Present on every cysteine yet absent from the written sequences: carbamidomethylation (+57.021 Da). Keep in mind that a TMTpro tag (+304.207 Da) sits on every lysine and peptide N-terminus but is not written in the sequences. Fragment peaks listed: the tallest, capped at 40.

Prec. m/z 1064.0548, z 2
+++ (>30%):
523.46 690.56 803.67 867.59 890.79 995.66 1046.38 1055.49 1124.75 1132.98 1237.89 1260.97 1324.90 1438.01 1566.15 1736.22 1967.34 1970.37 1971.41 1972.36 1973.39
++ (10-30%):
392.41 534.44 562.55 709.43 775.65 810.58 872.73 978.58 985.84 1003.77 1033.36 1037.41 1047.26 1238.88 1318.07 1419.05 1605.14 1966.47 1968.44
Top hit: SGLQLSLEQGTGENSFR - 99%
Modifications: only the fixed ones
Calculated mass: 2126.0929 Da
Matched intensity: 75%
Cleavages seen: 11 of 16
From protein: Nuclear autoantigen Sp-100 (SP100, P23497)
Location: 166-182
Species: Homo sapiens
Neutral mass: 2126.095 Da
Stretches of unproven order: G2-L3, G12-E13, N14-R17
Interpreted peaks: 392.41: b1; 523.46: y4; 534.44: a3; 562.55: b3; 690.56: b4; 709.43: y6; 775.65: a5; 803.67: b5; 810.58: y7; 867.59: y8; 872.73: b6-H2O; 890.79: b6; 978.58: y9-NH3; 985.84: b7-H2O; 995.66: y9; 1003.77: b7; 1055.49: precursor-H2O(2+); 1124.75: y10; 1132.98: b8; 1237.89: y11; 1238.88: y11 iso1; 1260.97: b9; 1318.07: b10; 1324.90: y12; 1419.05: b11; 1438.01: y13; 1566.15: y14; 1605.14: b13; 1736.22: y16

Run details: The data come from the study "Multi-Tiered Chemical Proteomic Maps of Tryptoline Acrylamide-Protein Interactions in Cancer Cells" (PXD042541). This one is from Homo sapiens. Sample details: strain: Ramos; material: cells. The digest was prepared with trypsin. Acquired with CID fragmentation. Fragments were measured at unit resolution, so match them within 0.5 m/z.